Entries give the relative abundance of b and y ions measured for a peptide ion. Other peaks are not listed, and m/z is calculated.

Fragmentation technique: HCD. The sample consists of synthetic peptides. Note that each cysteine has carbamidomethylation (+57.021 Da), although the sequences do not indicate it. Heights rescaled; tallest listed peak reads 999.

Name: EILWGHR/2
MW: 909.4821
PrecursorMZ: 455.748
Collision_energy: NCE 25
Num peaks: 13
175.119 110 y1
243.134 470 b2
278.143 170 y4^2
312.178 90 y2
334.685 500 y5^2
356.218 100 b3
369.199 799 y3
391.227 80 y6^2
542.297 20 b4
555.279 999 y4
668.363 979 y5
736.378 20 b6
781.447 10 y6

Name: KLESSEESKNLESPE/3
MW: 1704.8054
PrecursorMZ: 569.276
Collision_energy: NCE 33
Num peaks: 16
148.060 30 y1
242.186 30 b2
245.113 999 y2
332.145 130 y3
371.229 50 b3
458.261 20 b4
509.756 10 b9^2
545.293 30 b5
566.778 40 b10^2
623.320 40 b11^2
674.336 60 b6
687.841 30 b12^2
731.357 80 b13^2
803.378 50 b7
890.410 40 b8
1018.505 20 b9

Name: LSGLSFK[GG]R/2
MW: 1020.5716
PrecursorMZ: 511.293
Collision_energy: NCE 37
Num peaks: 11
175.119 210 y1
201.123 170 b2
258.145 140 b3
326.182 20 y4^2
382.724 20 y5^2
417.257 110 y2
564.325 240 y3
651.357 999 y4
764.441 150 y5
821.463 679 y6
908.495 719 y7

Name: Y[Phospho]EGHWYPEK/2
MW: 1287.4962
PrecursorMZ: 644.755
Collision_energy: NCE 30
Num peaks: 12
147.113 539 y1
276.155 190 y2
373.080 70 b2
373.208 999 y3
430.208 70 y6^2
458.719 250 y7^2
523.241 50 y8^2
536.271 300 y4
567.160 410 b4
722.351 210 y5
753.239 410 b5
1142.398 140 b8

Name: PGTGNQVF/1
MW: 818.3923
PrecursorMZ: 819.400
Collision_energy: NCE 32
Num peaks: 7
155.081 60 b2
166.086 100 y1
256.129 130 b3
313.151 190 b4
427.194 619 b5
555.252 999 b6
654.321 739 b7

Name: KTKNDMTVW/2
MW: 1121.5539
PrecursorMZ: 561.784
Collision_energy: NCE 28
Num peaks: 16
205.097 999 y1
230.150 30 b2
304.166 290 y2
358.245 30 b3
359.681 10 b6^2
405.213 20 y3
410.205 150 b7^2
459.739 420 b8^2
472.288 10 b4
536.254 20 y4
587.315 70 b5
718.355 110 b6
819.403 320 b7
893.419 30 y7
918.471 869 b8
994.466 60 y8

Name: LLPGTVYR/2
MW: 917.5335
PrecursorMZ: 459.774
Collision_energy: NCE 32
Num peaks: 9
175.119 70 y1
227.175 80 b2
338.182 110 y2
346.690 609 y6^2
437.251 70 y3
538.298 220 y4
595.320 669 y5
692.373 999 y6
805.457 10 y7

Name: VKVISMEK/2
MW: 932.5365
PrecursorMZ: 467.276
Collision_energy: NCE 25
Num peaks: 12
147.113 60 y1
228.171 360 b2
276.155 30 y2
327.239 110 b3
407.196 30 y3
417.741 490 y7^2
440.323 30 b4
494.228 150 y4
607.312 290 y5
706.380 999 y6
787.438 20 b7
834.475 60 y7

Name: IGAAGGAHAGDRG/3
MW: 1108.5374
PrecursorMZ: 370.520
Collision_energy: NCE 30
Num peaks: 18
171.113 340 b2
232.140 240 y2
242.150 60 b3
306.646 789 y6^2
342.165 150 y7^2
347.167 30 y3
370.675 270 y8^2
399.186 889 y9^2
404.189 470 y4
434.705 999 y10^2
470.223 340 y11^2
475.226 929 y5
498.734 709 y12^2
612.285 559 y6
683.322 140 y7
740.343 190 y8
797.365 500 y9
868.402 200 y10

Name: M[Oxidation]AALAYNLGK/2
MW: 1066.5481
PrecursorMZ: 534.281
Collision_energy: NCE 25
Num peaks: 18
147.113 30 y1
204.134 150 y2
219.080 999 b2
290.117 709 b3
317.218 70 y3
389.727 30 y7^2
403.201 200 b4
425.245 10 y8^2
431.261 110 y4
474.238 100 b5
594.325 420 y5
637.301 20 b6
665.362 829 y6
751.344 20 b7
778.446 929 y7
849.483 869 y8
864.428 30 b8
920.520 160 y9